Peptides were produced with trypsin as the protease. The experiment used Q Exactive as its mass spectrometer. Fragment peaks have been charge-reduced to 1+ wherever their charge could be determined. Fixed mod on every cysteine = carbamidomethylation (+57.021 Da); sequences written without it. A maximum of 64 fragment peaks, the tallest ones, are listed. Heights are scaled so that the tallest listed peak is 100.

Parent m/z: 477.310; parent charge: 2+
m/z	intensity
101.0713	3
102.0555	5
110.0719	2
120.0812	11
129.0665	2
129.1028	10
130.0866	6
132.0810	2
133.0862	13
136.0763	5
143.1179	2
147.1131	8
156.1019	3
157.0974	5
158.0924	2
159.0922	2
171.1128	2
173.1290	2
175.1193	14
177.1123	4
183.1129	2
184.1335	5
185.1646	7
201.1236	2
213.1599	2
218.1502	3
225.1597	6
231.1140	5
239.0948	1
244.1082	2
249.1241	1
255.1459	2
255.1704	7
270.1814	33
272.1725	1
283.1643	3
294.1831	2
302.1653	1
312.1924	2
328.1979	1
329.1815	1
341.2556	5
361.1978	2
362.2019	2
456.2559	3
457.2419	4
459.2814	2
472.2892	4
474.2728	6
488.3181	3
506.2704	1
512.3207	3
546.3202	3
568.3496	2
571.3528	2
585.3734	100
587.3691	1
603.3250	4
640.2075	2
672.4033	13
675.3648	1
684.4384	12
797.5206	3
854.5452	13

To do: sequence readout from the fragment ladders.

Given a precursor m/z of 477.310 and a charge of 2+, the neutral mass equals 952.605 Da.

The y-ion series, read from the C-terminus, with a start of 19.018 (water plus a proton):
y1 175.1193: +156.1015 = R
y 488.3181: +313.1988 = a gap, left open
y 585.3734: +97.0553 = P
y 684.4384: +99.0650 = V
y 797.5206: +113.0822 = L/I
y 854.5452: +57.0246 = G
From the end of the y ladder to the whole peptide (MH+): 99.07 = V

b ladder as read from the N-terminus, with a proton (1.007) as the base:
b 157.0974: +156.0901 = perhaps R, or G + V (order unknown)
b 270.1814: +113.0840 = L/I

That gives VGLVP<gap 313.1988>R; these steps do not settle the rest. L stands for leucine or isoleucine, which have the same mass.

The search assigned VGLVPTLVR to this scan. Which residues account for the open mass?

TLV accounts for the 313.1988 gap (calc. 313.200).
The peptide's calculated mass is 952.607 Da.

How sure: 99%
Peak labels: 129.10 a2 | 143.12 internal GL-CO | 157.10 b2 | 158.09 y1-NH3 | 171.11 internal GL | 175.12 y1 | 185.16 internal LV-CO | 213.16 internal LV | 270.18 b3 | 294.18 internal PTL-H2O | 312.19 internal PTL | 488.32 y4 | 568.35 y5-NH3 | 585.37 y5 | 684.44 y6 | 797.52 y7 | 854.55 y8